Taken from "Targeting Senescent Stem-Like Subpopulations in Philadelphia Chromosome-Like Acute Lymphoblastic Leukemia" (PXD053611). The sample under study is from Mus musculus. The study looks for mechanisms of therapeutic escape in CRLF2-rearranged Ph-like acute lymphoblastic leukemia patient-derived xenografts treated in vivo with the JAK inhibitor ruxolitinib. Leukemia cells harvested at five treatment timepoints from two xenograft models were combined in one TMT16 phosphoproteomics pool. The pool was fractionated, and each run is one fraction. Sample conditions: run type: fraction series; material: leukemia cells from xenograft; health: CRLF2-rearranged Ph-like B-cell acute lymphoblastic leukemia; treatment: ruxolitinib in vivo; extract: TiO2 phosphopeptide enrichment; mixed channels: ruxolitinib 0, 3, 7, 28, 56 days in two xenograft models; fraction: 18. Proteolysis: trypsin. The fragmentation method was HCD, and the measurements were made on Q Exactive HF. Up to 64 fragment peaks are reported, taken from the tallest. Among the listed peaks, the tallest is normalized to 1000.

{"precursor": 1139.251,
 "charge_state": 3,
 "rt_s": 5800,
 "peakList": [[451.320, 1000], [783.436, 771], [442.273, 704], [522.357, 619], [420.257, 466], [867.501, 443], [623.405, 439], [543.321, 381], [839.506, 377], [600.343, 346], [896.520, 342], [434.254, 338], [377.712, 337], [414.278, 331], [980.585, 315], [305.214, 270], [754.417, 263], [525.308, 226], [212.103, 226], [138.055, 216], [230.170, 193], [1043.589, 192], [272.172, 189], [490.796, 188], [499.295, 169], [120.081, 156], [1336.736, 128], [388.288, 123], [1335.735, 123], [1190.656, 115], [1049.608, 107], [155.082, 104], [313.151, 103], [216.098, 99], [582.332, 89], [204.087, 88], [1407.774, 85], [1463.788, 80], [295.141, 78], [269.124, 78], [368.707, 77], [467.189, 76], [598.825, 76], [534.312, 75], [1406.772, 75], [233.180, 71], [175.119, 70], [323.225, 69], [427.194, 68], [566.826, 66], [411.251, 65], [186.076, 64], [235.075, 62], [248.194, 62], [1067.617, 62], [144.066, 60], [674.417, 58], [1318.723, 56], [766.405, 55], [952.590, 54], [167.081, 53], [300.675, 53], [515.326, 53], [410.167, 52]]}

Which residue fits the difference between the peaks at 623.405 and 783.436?
Delta = 160.031; match: cysteine (C) with carbamidomethylation (residue mass 160.031).

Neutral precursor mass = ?
3414.731 Da, from (m/z − 1.00728) × 3.

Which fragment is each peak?
451.320 (y1 +K[+304.2071]) | 522.357 (y2 +A) | 623.405 (y3 +T) | 783.436 (y4 +C[+57.0215]) | 896.520 (y5 +I) | 1043.589 (y6 +F) | 1190.656 (y7 +F) | 1318.723 (y8 +Q) | 442.273 (b1 +[+304.2071]-H) | 543.321 (b2 +T) | 600.343 (b3 +G) | 300.675 (b3++) | 754.417 (b5 +PG) | 377.712 (b5++) | 867.501 (b6 +I) | 434.254 (b6++) | 980.585 (b7 +L) | 490.796 (b7++) | 1067.617 (b8 +S) | 534.312 (b8++) | 766.405 (y4-NH3) | 525.308 (b2-H2O) | 582.332 (b3-H2O) | 368.707 (b5-H2O++) | 1049.608 (b8-H2O) | 598.825 (b9-H2O++) | 1335.735 (b11-CH4SO) | 1406.772 (b12-CH4SO) | 1463.788 (b13-CH4SO) | 414.278 (a1) | 515.326 (a2) | 839.506 (a6) | 952.590 (a7) | 155.082 (internal GP) | 212.103 (internal PN) | 216.098 (internal NT) | 235.075 (internal SM[+15.9949]) | 269.124 (internal GPN) | 295.141 (internal PNT-H2O) | 313.151 (internal PNT) | 427.194 (internal PNTN) | 120.081 (imm(F)) | 305.214 (whole tag) | 1336.736 (b11-CH4SO iso1) | 1407.774 (b12-CH4SO iso1)

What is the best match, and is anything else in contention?
[+304.2071]-HTGPGILSM[+15.9949]ANAGPNTNGSQFFIC[+57.0215]TAK[+304.2071]
Match confidence: 0.99
Lower-ranked matches: n/a

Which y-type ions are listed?
y1, y2, y3, y4, y5, y6, y7 and y8.

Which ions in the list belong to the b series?
b1, b2, b3, b5, b6, b7 and b8.

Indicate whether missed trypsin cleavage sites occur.
No.

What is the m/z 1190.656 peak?
The signal at m/z 1190.656 is annotated y7: the last 7 residues (FFICTAK), charge 1+.